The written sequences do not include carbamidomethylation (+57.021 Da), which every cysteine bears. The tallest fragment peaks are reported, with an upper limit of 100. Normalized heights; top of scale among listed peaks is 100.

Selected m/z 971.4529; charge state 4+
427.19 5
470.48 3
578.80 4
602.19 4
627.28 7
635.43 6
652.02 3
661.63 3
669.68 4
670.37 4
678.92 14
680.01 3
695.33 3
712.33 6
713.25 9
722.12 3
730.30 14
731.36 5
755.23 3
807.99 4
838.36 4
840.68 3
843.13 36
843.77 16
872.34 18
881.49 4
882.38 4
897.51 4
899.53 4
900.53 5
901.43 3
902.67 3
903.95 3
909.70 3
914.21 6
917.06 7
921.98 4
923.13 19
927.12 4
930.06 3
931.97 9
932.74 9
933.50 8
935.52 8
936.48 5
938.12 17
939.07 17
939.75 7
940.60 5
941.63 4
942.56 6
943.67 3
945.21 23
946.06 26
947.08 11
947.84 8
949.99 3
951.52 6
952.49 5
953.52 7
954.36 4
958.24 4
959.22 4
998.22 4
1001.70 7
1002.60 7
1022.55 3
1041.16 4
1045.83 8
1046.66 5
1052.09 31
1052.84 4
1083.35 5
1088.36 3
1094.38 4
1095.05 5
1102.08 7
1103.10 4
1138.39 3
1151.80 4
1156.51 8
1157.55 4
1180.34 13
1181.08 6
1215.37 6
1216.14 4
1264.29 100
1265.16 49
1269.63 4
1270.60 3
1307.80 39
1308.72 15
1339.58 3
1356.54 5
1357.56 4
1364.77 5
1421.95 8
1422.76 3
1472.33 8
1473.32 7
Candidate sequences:
- QEESQQPLTDLSPAGVTVLGAFGDS(+79.97)PTPTPDHEEPR, 40%
- QEESQQPLTDLSPAGVTVLGAFGDSPTPT(+79.97)PDHEEPR, 40%
- QEESQQPLTDLSPAGVTVLGAFGDSPT(+79.97)PTPDHEEPR, 20%
Organism: Mus musculus
Fragment ions for the first candidate: {"b5": 602.19, "b12²⁺": 678.92, "b6-H2O": 712.33, "b6-NH3": 713.25, "b6": 730.30, "b6 iso1": 731.36, "y24³⁺": 843.13, "y25³⁺": 872.34, "b18-H2O²⁺": 931.97, "b10": 1156.51, "b10 iso1": 1157.55, "y22²⁺": 1180.34, "y24²⁺": 1264.29, "b11": 1269.63, "b11 iso1": 1270.60, "y25²⁺": 1307.80, "b12": 1356.54, "b12 iso1": 1357.56, "y27²⁺": 1421.95}

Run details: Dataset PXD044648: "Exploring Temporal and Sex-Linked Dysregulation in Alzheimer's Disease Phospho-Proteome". Taxonomy: Mus musculus. Proteolytic enzyme: trypsin. Instrument: LTQ Orbitrap Elite (fragmentation by CID). Expect fragment mass errors of up to 0.5 m/z.